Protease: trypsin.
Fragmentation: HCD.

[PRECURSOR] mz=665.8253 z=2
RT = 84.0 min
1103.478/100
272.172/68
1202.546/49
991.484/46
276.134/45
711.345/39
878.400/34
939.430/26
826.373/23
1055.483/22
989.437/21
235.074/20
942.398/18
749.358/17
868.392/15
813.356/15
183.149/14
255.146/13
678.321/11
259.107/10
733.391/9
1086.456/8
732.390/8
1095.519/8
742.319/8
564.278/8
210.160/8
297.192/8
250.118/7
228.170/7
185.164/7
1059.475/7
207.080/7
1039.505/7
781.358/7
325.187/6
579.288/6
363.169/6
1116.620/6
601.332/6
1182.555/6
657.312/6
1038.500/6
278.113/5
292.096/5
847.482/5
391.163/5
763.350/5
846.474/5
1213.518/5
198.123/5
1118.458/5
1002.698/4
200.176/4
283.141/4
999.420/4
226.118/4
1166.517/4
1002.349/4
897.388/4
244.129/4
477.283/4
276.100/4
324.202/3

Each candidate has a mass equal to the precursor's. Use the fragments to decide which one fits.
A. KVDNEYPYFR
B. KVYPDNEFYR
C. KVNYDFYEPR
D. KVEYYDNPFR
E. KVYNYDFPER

C
Counting the matched b and y ions gives 4 for A, 3 for B, 9 for C, 3 for D and 4 for E.

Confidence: very high, 99%
Annotation: 272.172 y2, 564.278 y4, 711.345 y5, 826.373 y6, 989.437 y7, 1103.478 y8, 1202.546 y9, 228.170 b2, 1059.475 b8, 255.146 y2-NH3, 1086.456 y8-NH3, 210.160 b2-H2O, 324.202 b3-H2O, 325.187 b3-NH3, 749.358 b6-H2O, 200.176 a2, 657.312 prec-NH3^2, 250.118 int NY-CO, 278.113 int NY
Further peaks fit a co-eluting peptide: FQIEAGM(ox)EYAR [z=2] - 276.134 b2, 742.319 y6, 813.356 y7, 942.398 y8, 1055.483 y9